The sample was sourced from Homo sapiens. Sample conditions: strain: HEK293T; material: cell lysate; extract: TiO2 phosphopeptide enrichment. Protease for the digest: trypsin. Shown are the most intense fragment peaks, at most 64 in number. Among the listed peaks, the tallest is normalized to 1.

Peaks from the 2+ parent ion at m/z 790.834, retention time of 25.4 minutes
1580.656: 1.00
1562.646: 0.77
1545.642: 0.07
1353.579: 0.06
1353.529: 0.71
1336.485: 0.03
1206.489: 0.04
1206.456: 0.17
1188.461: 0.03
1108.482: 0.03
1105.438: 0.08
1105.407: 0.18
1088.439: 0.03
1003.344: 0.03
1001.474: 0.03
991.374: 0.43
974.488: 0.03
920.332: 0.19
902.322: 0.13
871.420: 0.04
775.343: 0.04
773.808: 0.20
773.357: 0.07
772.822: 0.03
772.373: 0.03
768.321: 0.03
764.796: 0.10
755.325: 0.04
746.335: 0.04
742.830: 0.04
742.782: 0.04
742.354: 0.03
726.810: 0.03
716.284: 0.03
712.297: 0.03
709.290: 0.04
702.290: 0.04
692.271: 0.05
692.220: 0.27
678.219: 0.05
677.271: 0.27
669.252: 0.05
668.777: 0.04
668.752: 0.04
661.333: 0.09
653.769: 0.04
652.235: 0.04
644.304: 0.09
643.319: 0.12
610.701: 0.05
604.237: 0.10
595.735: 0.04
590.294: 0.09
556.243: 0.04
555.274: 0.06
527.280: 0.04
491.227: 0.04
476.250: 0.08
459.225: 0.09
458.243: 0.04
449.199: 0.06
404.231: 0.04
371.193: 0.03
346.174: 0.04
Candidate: QVFTNAEVY[+79.9663]NC[+57.0215]R
Estimated probability: 99%
PTMs: phosphorylation on Y9 and carbamidomethylation on C11
Elemental formula: C64H98N19O24PS
Matched intensity: 62%
Bond coverage: 8 of 11
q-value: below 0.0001
Organism: Homo sapiens
Order not fixed by the main ion series: E7-V8, N10-R12
Peak annotations: y3 449.20, b4-H2O 458.24, b4-NH3 459.23, b4 476.25, b5 590.29, b6-H2O 643.32, b6-NH3 644.30, b6 661.33, y10-NH3²⁺ 668.75, y10-NH3²⁺ iso1 669.25, y10²⁺ 677.27, y4 692.22, y11²⁺ 726.81, b7-H2O 772.37, b7-NH3 773.36, b8-H2O 871.42, y6-H2O 902.32, y6 920.33, y7 991.37, y8 1105.41, y9-H2O 1188.46, y9 1206.46, y10-NH3 1336.49, y10 1353.53, precursor 1580.66